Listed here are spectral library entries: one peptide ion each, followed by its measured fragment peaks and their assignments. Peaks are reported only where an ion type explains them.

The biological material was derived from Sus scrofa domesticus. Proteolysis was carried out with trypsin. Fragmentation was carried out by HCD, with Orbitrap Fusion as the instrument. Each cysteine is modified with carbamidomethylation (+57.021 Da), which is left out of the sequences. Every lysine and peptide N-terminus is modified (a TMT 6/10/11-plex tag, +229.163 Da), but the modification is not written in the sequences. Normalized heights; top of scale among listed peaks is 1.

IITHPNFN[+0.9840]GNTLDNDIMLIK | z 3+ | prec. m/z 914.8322
mass_to_charge=104.053 | height=0.05 | assignment=immonium M
mass_to_charge=110.071 | height=0.16 | assignment=immonium H
mass_to_charge=120.081 | height=0.16 | assignment=immonium F
mass_to_charge=184.108 | height=0.07 | assignment=internal-PN-CO
mass_to_charge=212.103 | height=0.26 | assignment=internal-PN
mass_to_charge=230.170 | height=0.68 | assignment=cleaved tag
mass_to_charge=315.259 | height=0.11 | assignment=a1
mass_to_charge=338.720 | height=0.05 | assignment=b4-H2O 2+
mass_to_charge=343.254 | height=0.31 | assignment=b1
mass_to_charge=345.104 | height=0.05 | assignment=internal-DND
mass_to_charge=347.726 | height=0.10 | assignment=b4 2+
mass_to_charge=359.171 | height=0.06 | assignment=internal-PNF
mass_to_charge=376.276 | height=1.00 | assignment=y1
mass_to_charge=453.274 | height=0.35 | assignment=b6 2+
mass_to_charge=456.338 | height=0.24 | assignment=b2
mass_to_charge=474.198 | height=0.09 | assignment=internal-PNFN[+0.9840]
mass_to_charge=489.360 | height=0.56 | assignment=y2
mass_to_charge=526.808 | height=0.11 | assignment=b7 2+
mass_to_charge=539.376 | height=0.16 | assignment=b3-H2O
mass_to_charge=557.385 | height=0.60 | assignment=b3
mass_to_charge=584.322 | height=0.15 | assignment=b8 2+
mass_to_charge=584.822 | height=0.15 | assignment=b8 2+ isotope
mass_to_charge=602.443 | height=0.42 | assignment=y3
mass_to_charge=612.835 | height=0.05 | assignment=b9 2+
mass_to_charge=613.334 | height=0.06 | assignment=b9 2+ isotope
mass_to_charge=666.449 | height=0.34 | assignment=a4
mass_to_charge=669.853 | height=0.15 | assignment=b10 2+
mass_to_charge=676.433 | height=0.15 | assignment=b4-H2O
mass_to_charge=694.444 | height=0.72 | assignment=b4
mass_to_charge=711.374 | height=0.17 | assignment=b11-H2O 2+
mass_to_charge=733.483 | height=0.51 | assignment=y4
mass_to_charge=776.915 | height=0.05 | assignment=b12 2+
mass_to_charge=834.432 | height=0.05 | assignment=b13 2+
mass_to_charge=834.931 | height=0.08 | assignment=b13 2+ isotope
mass_to_charge=846.567 | height=0.22 | assignment=y5
mass_to_charge=882.948 | height=0.12 | assignment=b14-NH3 2+
mass_to_charge=905.537 | height=0.08 | assignment=b6
mass_to_charge=940.452 | height=0.07 | assignment=b15-NH3 2+
mass_to_charge=940.953 | height=0.10 | assignment=b15-NH3 2+ isotope
mass_to_charge=948.965 | height=0.15 | assignment=b15 2+
mass_to_charge=961.594 | height=0.09 | assignment=y6
mass_to_charge=1052.613 | height=0.05 | assignment=b7
mass_to_charge=1075.636 | height=0.12 | assignment=y7
mass_to_charge=1190.659 | height=0.06 | assignment=y8
mass_to_charge=1191.660 | height=0.07 | assignment=y8 isotope
How sure: 0.98

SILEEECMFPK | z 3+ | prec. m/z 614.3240
mass_to_charge=102.055 | height=0.12 | assignment=immonium E
mass_to_charge=104.053 | height=0.07 | assignment=immonium M
mass_to_charge=120.081 | height=0.28 | assignment=immonium F
mass_to_charge=133.043 | height=0.14 | assignment=immonium C(cam)
mass_to_charge=230.170 | height=0.61 | assignment=cleaved tag
mass_to_charge=237.167 | height=0.17 | assignment=y2 2+
mass_to_charge=317.202 | height=0.12 | assignment=b1
mass_to_charge=376.275 | height=0.44 | assignment=y1
mass_to_charge=402.290 | height=0.03 | assignment=a2
mass_to_charge=430.285 | height=0.16 | assignment=b2
mass_to_charge=473.327 | height=1.00 | assignment=y2
mass_to_charge=543.369 | height=0.24 | assignment=b3
mass_to_charge=602.387 | height=0.03 | assignment=y3-H2O
mass_to_charge=620.396 | height=0.10 | assignment=y3
mass_to_charge=644.415 | height=0.05 | assignment=a4
mass_to_charge=672.411 | height=0.39 | assignment=b4
mass_to_charge=751.435 | height=0.04 | assignment=y4
mass_to_charge=773.457 | height=0.05 | assignment=a5
mass_to_charge=801.451 | height=0.30 | assignment=b5
mass_to_charge=902.497 | height=0.05 | assignment=a6
mass_to_charge=930.493 | height=0.28 | assignment=b6
mass_to_charge=1062.526 | height=0.07 | assignment=a7
mass_to_charge=1090.521 | height=0.10 | assignment=b7
How sure: 0.99